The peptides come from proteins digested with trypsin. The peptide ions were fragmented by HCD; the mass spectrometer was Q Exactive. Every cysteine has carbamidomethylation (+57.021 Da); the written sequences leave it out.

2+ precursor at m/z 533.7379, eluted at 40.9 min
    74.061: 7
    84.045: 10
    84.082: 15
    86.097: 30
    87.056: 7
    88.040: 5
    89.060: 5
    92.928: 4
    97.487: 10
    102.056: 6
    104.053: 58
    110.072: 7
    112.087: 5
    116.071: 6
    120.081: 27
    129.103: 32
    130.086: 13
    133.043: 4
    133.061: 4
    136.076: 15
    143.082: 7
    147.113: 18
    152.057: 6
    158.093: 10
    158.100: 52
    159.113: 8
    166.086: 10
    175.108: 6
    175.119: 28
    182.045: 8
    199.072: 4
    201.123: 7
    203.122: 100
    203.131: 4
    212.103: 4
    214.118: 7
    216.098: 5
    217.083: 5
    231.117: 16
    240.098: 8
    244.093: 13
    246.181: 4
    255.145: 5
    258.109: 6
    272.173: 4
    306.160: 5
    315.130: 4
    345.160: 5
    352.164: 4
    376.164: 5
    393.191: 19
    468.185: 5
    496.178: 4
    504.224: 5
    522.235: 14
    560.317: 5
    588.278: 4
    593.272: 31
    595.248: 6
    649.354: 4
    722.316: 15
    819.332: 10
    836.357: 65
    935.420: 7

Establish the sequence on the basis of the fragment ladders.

The precursor is at m/z 533.7379, its charge is 2+, and its neutral mass is 1065.461 Da.

y ladder from the C-terminus, baseline water + proton = 19.018:
y1 175.119: +156.101 = R
y2 306.160: +131.041 = M
y3 393.191: +87.031 = S
y4 522.235: +129.044 = E
y5 593.272: +71.037 = A
y6 722.316: +129.044 = E
y7 836.357: +114.041 = N
y8 935.420: +99.063 = V
Difference between MH+ and the last y ion: 131.05 = M

b ions, from the N-terminus, starting at a proton (1.007):
b2 231.117: +230.110 = perhaps E + T, or M + V (order unknown)
b3 345.160: +114.043 = N

Calculated mass 1065.458 Da; matched peptide MVNEAESMR.

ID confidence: 0.99
Matched peaks:
y1	175.119
y2	306.160
y3	393.191
y4	522.235
y5	593.272
y6	722.316
y7	836.357
y8	935.420
b2	231.117
b3	345.160
y1-NH3	158.093
y3-NH3	376.164
y4-H2O	504.224
y7-NH3	819.332
a2	203.122
internal-ES-H2O	199.072
internal-VN	214.118
internal-NE-CO	216.098
internal-ES	217.083
internal-NE	244.093
internal-NEA	315.130
imm. E-H2O	84.045
imm. N	87.056
imm. E	102.056
imm. M	104.053
imm. R-NH3	112.087